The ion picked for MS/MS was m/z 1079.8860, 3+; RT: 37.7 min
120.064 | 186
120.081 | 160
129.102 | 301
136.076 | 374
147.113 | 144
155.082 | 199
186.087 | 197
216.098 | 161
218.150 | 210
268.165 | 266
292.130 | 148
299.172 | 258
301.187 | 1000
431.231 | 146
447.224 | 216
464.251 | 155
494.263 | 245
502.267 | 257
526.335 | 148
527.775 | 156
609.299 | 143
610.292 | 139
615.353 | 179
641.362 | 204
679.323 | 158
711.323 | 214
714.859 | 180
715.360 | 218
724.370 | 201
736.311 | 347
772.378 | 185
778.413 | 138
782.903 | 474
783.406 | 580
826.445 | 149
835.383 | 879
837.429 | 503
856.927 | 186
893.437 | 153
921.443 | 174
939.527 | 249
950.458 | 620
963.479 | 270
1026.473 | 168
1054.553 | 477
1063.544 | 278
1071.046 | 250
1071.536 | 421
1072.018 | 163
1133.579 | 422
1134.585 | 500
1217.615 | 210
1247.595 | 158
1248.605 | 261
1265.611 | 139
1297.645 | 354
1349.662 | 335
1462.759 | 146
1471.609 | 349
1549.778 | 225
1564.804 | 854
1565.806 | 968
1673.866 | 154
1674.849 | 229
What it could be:
1. NAIKVDNALDYQTNIPGIYAIGDVNTYPGK, probability 99%
Mods: none; Chemical formula: C145H225N37O47; Calculated monoisotopic mass: 3236.6354 Da; Bonds covered: 18 of 29; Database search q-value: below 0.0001; Residues the ladder does not order: N1-A2, K4-V5, N7-A8, Q12-I15, P16-I18, V24-T26, P28-G29
Ions assigned:
120.064 | 186 ?
120.081 | 160 ?
129.102 | 301 y1-H2O
136.076 | 374 imm(Y)
147.113 | 144 y1
155.082 | 199 int. PG
186.087 | 197 b2
216.098 | 161 int. TN
218.150 | 210 ?
268.165 | 266 int. IPG
292.130 | 148 int. YQ
299.172 | 258 b3
301.187 | 1000 y3
431.231 | 146 int. PGIY
447.224 | 216 y8++
464.251 | 155 y4
494.263 | 245 ?
502.267 | 257 int. PGIYA
526.335 | 148 b5
527.775 | 156 b10++
609.299 | 143 ?
610.292 | 139 ?
615.353 | 179 int. PGIYAI
641.362 | 204 b6
679.323 | 158 ?
711.323 | 214 ?
714.859 | 180 b13-H2O++
715.360 | 218 b13-NH3++
724.370 | 201 ?
736.311 | 347 ?
772.378 | 185 b14-NH3++
778.413 | 138 y7
782.903 | 474 y15++
783.406 | 580 y15++ isotope
826.445 | 149 b8
835.383 | 879 ?
837.429 | 503 b15++
856.927 | 186 ?
893.437 | 153 y8
921.443 | 174 ?
939.527 | 249 b9
950.458 | 620 y9
963.479 | 270 ?
1026.473 | 168 ?
1054.553 | 477 b10
1063.544 | 278 y10
1071.046 | 250 ?
1071.536 | 421 ?
1072.018 | 163 ?
1133.579 | 422 ?
1134.585 | 500 y11
1217.615 | 210 b11
1247.595 | 158 ?
1248.605 | 261 ?
1265.611 | 139 ?
1297.645 | 354 y12
1349.662 | 335 ?
1462.759 | 146 ?
1471.609 | 349 ?
1549.778 | 225 ?
1564.804 | 854 y15
1565.806 | 968 y15 isotope
1673.866 | 154 b15
1674.849 | 229 ?
Probable co-eluting peptide: FGIEYSLTDGLKPEDFEAK, 2+, precursor 1080.03. Ions: y2 218.150, y4 494.263, b5 610.292, y7 835.383, y8 963.479, b9 1026.473, y10 1133.579, y11 1248.605, y12 1349.662, y14 1549.778

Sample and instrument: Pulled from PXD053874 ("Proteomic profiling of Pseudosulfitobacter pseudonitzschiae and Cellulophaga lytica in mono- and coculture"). Organisms in this study: Cellulophaga lytica and Pseudosulfitobacter pseudonitzschiae. Sample details: material: cells from agar colonies; medium: RMAR agar (1.2% agar). The proteins had been digested by trypsin. Instrument: Orbitrap Exploris 480; fragmentation: HCD.